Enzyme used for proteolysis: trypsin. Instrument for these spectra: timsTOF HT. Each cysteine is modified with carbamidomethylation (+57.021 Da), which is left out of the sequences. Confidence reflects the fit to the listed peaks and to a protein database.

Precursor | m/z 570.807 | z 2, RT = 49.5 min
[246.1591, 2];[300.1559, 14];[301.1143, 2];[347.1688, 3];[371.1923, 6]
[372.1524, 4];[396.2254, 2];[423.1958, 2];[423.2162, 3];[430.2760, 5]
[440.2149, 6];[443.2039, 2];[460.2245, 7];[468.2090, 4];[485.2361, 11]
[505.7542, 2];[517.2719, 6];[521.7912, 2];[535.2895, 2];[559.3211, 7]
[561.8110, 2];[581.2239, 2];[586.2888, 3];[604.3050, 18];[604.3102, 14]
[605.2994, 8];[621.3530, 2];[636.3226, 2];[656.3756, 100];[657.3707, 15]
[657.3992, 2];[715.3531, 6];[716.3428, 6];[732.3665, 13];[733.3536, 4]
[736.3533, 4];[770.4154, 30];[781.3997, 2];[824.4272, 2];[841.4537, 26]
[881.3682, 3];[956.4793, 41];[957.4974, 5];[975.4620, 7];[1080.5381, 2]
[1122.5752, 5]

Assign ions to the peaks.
{"y2": 246.1591, "y4": 430.2760, "y5": 559.3211, "y6": 656.3756, "y7": 770.4154, "y8": 841.4537, "y9": 956.4793, "y10(2+)": 535.2895, "b3": 300.1559, "b4": 371.1923, "b5": 485.2361, "y8-NH3": 824.4272, "b5-NH3": 468.2090, "int DAN": 301.1143}

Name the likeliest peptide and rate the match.
ALDANPEALAR
Confidence: very strong
Other possibilities: none in contention

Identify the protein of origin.
Holin (A0A6M4B9V0, Pseudomonas phage), residues 49 to 59.

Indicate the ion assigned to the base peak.
That's y6 at m/z 656.3756, in other words the last 6 residues (PEALAR), charge 1+.

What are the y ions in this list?
y2, y4, y5, y6, y7, y8, y9 and y10.